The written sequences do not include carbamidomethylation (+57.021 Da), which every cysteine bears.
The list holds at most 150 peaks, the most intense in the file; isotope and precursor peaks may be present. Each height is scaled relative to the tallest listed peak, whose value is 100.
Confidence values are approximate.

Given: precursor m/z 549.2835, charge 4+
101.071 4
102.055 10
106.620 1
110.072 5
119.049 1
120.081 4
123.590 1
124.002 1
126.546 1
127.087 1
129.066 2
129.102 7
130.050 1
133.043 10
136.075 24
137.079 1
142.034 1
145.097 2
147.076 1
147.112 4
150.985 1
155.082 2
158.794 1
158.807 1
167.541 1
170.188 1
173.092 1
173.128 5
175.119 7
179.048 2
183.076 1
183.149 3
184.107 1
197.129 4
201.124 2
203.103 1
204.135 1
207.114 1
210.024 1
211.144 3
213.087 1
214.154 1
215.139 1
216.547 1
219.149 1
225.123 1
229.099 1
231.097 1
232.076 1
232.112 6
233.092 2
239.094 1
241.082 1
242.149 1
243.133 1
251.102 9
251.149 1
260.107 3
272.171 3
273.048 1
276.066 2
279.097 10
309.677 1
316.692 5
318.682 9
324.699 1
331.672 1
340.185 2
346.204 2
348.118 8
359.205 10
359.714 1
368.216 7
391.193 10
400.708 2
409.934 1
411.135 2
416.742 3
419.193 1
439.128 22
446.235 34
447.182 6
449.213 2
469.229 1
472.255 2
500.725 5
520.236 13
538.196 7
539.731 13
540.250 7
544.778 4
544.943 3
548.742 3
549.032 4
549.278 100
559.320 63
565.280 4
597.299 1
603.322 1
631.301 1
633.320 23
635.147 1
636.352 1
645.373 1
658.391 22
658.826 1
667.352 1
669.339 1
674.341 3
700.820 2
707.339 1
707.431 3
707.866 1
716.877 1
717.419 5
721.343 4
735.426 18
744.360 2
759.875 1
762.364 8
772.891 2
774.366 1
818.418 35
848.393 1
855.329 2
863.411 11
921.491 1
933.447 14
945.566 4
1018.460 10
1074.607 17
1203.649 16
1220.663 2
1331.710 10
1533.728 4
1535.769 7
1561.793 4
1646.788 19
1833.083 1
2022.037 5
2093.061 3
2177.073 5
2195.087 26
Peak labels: y1 (175.119), y3 (391.193), y4 (520.236), y5 (633.320), y6 (762.364), y7 (863.411), b5 (636.352), b5^2 (318.682), b6 (735.426), b6^2 (368.216), b7^2 (416.742), b8 (945.566), b9 (1074.607), b10 (1203.649), b11 (1331.710), b12^2 (716.877), b13 (1561.793), y12-18^2 (721.343), b2-17^2 (127.087), b5-18^2 (309.677), b6-18 (717.419), b13-17^2 (772.891), a6 (707.431), precursor-18^4 (544.778), int PLE (340.185), int PLEE (469.229), imm Q (101.071), imm E (102.055), imm H (110.072)
Potential peptides:
  LRQHTVPLEEQTELESER	0.99
Modifications: none
Formula: C92H152N28O34
Monoisotopic mass: 2193.1026 Da
Explained intensity: 25%
Species: Homo sapiens
Neutral mass: 2193.105 Da
Order not shown by the fragments: L1-T5, S16-E17

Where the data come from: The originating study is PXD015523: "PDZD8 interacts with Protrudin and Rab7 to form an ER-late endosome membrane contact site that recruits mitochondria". Species of origin: Homo sapiens. Recorded for this sample: strain: HCT116; material: cells; treatment: DSP crosslinking; extract: immunoprecipitation, on-bead tryptic digest. The digestion used trypsin. Tandem mass spectra were obtained on Q Exactive Plus. Processing: isotope clusters collapsed and converted to charge 1; other peaks left as measured.